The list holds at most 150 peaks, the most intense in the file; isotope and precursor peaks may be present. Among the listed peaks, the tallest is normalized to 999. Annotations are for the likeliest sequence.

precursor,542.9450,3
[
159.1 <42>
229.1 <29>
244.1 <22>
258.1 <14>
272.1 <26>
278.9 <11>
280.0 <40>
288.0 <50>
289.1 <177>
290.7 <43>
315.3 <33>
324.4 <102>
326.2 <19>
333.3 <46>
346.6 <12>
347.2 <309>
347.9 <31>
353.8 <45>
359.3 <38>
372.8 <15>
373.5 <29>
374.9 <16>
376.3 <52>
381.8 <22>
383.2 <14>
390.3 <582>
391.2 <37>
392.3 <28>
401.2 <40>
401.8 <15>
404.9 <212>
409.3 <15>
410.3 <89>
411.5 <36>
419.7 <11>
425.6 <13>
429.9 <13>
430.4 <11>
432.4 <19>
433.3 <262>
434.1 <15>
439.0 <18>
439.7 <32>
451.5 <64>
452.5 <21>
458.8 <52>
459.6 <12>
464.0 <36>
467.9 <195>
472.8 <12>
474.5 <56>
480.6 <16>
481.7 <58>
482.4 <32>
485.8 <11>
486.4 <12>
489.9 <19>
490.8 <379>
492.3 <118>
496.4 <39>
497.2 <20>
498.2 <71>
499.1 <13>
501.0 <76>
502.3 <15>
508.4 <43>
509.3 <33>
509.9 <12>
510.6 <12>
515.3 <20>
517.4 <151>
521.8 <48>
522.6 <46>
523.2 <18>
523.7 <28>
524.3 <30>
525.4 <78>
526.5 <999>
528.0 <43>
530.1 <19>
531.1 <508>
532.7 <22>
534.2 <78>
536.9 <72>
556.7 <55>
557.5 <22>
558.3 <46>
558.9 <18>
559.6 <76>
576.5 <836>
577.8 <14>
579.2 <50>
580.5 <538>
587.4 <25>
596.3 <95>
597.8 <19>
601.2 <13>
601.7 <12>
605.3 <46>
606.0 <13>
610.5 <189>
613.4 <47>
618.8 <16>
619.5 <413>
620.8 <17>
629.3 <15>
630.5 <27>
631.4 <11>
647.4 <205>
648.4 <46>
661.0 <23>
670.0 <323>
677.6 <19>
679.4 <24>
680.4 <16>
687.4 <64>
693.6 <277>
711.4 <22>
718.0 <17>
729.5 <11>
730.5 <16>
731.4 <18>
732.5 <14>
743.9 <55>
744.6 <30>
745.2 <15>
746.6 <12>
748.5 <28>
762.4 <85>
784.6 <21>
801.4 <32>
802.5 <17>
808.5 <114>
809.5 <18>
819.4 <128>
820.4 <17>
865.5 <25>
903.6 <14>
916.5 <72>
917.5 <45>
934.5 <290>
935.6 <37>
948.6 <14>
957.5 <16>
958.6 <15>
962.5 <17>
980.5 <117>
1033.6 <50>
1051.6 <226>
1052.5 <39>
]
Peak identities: 159.1 imm(W); 289.1 y2+ or y4++; 324.4 y5++; 347.2 b3++; 381.8 y6++; 390.3 y3+; 391.2 y3+ 13C; 404.9 b4++; 410.3 y7++; 433.3 b1+; 467.9 y8++; 490.8 b6++; 517.4 b7-H2O++; 524.3 y9++; 526.5 b7++; 558.3 y4-H2O+; 576.5 y4+; 580.5 b2+; 610.5 b8-H2O++; 619.5 b8++; 647.4 y5+; 648.4 y5+ 13C; 670.0 b9++; 693.6 b3+; 762.4 y6+; 808.5 b4+; 809.5 b4+ 13C; 819.4 y7+; 820.4 y7+ 13C; 865.5 b5+; 934.5 y8+; 935.6 y8+ 13C; 980.5 b6+; 1033.6 b7-H2O+; 1051.6 b7+; 1052.5 b7+ 13C
ID: [TMTpro]-QFLDGDAWTNR
Confidence: firm
Modifications: a TMTpro tag on the N-terminus | Explained intensity: 66% | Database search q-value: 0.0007 | From protein: Calreticulin (Calr, P14211) | Taxon: Mus musculus | Specificity: one end was not made by the enzyme | Order not shown by the fragments: N10-R11

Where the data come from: The biological material was derived from Mus musculus. Conditions of this sample: material: retina; mixed conditions: nine mouse strains at 4, 12 and 18 months, both sexes, plus pooled carrier channel. Proteolytic enzyme: trypsin. Mass spectrometer: Orbitrap Eclipse. Fragmentation method: CID. Fragments were measured at unit resolution, so match them within 0.5 m/z.